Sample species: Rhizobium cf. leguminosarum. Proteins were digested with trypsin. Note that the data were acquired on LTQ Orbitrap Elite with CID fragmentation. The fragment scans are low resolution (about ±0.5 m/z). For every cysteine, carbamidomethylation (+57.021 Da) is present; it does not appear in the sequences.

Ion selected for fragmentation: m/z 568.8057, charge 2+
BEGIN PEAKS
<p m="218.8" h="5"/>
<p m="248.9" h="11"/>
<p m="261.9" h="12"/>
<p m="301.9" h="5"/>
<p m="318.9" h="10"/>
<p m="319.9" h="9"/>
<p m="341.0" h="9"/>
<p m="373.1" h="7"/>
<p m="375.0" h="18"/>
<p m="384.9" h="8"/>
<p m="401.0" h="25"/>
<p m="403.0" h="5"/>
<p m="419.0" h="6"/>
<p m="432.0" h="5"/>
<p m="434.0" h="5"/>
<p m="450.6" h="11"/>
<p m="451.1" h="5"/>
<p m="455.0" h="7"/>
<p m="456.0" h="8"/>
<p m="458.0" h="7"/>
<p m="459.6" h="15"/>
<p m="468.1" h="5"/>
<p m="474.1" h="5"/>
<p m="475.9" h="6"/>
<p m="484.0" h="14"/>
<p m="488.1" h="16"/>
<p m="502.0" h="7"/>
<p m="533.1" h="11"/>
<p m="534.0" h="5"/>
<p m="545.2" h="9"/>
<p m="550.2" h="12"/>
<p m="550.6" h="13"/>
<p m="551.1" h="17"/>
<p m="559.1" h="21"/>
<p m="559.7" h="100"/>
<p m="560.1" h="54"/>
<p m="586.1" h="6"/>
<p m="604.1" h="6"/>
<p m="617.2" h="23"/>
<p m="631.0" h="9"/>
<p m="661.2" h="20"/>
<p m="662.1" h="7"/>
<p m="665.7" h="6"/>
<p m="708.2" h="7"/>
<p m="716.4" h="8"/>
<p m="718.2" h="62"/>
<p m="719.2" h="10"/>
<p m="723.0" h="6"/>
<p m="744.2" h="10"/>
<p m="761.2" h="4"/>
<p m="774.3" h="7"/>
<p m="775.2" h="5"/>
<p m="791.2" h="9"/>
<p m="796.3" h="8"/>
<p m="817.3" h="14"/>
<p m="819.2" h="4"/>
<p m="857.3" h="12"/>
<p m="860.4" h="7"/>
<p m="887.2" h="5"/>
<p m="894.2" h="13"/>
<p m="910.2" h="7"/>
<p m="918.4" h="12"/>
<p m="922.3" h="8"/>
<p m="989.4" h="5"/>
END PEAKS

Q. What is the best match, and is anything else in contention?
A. FATVGGATLGSR
Est. probability: 99%
Alternatives: none in contention

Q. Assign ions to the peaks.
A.
precursor-H2O++ 559.7
y8 718.2
b4-H2O 401.0
y7 661.2
y10++ 459.6
y9 817.3
y2 261.9
y10 918.4
b10-H2O 857.3
y5 or b6 533.1
y8 isotope 719.2
y3 318.9
b5-H2O 458.0
y7 isotope 662.1
b4 419.0
y4 432.0
y11 989.4